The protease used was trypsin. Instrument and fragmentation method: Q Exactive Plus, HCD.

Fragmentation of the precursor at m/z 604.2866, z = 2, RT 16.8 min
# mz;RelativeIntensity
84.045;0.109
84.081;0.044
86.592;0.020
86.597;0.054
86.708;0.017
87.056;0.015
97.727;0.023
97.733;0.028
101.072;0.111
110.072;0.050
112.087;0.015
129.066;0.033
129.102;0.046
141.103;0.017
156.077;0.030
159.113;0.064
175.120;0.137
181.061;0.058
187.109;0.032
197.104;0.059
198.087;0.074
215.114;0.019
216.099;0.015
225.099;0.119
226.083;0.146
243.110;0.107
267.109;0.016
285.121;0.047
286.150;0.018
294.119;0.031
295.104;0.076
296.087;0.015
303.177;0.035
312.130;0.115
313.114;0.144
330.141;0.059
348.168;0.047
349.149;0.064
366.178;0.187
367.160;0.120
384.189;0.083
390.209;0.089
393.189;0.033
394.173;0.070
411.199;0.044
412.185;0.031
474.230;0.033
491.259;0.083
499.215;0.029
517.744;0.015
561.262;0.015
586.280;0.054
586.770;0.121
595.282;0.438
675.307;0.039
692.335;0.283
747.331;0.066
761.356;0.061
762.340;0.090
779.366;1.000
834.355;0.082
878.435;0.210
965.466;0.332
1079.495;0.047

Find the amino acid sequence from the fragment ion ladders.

Charge 2+ and m/z 604.2866 put the neutral mass of the precursor at 1206.559 Da.

From a start of water plus a proton (19.018), the y ions read from the C-terminal end:
y1 175.120: +156.102 = R
y2 303.177: +128.057 = Q
y3 390.209: +87.032 = S
y4 491.259: +101.050 = T
y6 692.335: +201.076 = possibly N + S (order not shown)
y7 779.366: +87.031 = S
y8 878.435: +99.069 = V
y9 965.466: +87.031 = S
y10 1079.495: +114.029 = N
Subtracting the last y ion from MH+: 128.07 = Q

Here is the b series, read from the N-terminus and starting from a proton (1.007):
b2 243.110: +242.103 = possibly N + Q (order not shown)
b3 330.141: +87.031 = S

That gives QNSVS<gap 201.076>TSQR; these steps do not settle the rest.

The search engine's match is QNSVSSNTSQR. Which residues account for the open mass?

201.076 = SN (calculated 201.075)
Calculated mass 1206.559 Da; observed 1206.559 Da.

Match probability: 99%
Matched peaks: 84.045 is Imm-Q-NH3, 87.056 is Imm-N, 101.072 is a1+, 112.087 is Imm-R-NH3, 159.113 is int(SV-CO), 175.120 is y1+, 187.109 is int(SV), 215.114 is a2+, 225.099 is b2-H2O+, 226.083 is b2-NH3+, 243.110 is b2+, 286.150 is y2-NH3+, 303.177 is y2+, 312.130 is b3-H2O+, 313.114 is b3-NH3+, 330.141 is b3+, 390.209 is y3+, 411.199 is b4-H2O+, 412.185 is b4-NH3+, 474.230 is y4-NH3+, 491.259 is y4+, 499.215 is b5-NH3+, 595.282 is p-H2O++, 675.307 is y6-NH3+, 692.335 is y6+, 761.356 is y7-H2O+, 762.340 is y7-NH3+, 779.366 is y7+, 878.435 is y8+, 965.466 is y9+, 1079.495 is y10+
Probably co-isolated: GASC[+57.0215]SGEEEGAR [z=2] - 129.066 is b2+, 216.099 is b3+, 561.262 is y5+, 747.331 is y7+, 834.355 is y8+